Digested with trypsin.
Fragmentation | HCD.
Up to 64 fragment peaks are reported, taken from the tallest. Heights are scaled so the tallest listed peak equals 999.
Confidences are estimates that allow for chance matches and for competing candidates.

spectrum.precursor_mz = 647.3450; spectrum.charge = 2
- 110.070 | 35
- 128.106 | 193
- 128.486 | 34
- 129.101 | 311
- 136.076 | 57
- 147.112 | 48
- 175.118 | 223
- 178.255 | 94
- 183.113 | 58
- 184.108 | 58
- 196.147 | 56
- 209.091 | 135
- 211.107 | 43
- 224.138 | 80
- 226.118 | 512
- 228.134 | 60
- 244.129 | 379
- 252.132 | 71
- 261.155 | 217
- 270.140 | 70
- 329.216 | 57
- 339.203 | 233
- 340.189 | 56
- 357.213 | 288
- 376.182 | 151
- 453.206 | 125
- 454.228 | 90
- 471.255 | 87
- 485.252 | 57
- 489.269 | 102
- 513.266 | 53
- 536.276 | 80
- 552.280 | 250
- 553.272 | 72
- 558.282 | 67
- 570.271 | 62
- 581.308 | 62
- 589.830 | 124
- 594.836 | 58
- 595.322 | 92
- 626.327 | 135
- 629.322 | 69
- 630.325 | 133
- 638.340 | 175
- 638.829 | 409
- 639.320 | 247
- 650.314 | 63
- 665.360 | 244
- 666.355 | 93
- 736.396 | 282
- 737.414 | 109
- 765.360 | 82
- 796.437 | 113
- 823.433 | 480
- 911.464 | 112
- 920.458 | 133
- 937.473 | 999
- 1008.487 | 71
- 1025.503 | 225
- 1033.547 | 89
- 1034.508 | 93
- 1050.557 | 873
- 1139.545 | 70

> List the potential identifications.
  DKLNSAIVYDR: 0.99

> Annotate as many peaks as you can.
175.118	y1 +R
453.206	y3 +YD
552.280	y4 +V
665.360	y5 +I
736.396	y6 +A
823.433	y7 +S
937.473	y8 +N
1050.557	y9 +L
589.830	y10++ +K
244.129	b2 +DK
357.213	b3 +L
471.255	b4 +N
558.282	b5 +S
629.322	b6 +A
920.458	y8-NH3
581.308	y10-NH3++
226.118	b2-H2O
339.203	b3-H2O
340.189	b3-NH3
454.228	b4-NH3
329.216	a3
638.340	precursor-H2O++
638.829	precursor-NH3++
228.134	LN internal
136.076	imm(Y)

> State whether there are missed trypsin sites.
The sequence shows 1: after K2.

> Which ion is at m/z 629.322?
At m/z 629.322: b6, corresponding to the first 6 residues (DKLNSA), charge 1+.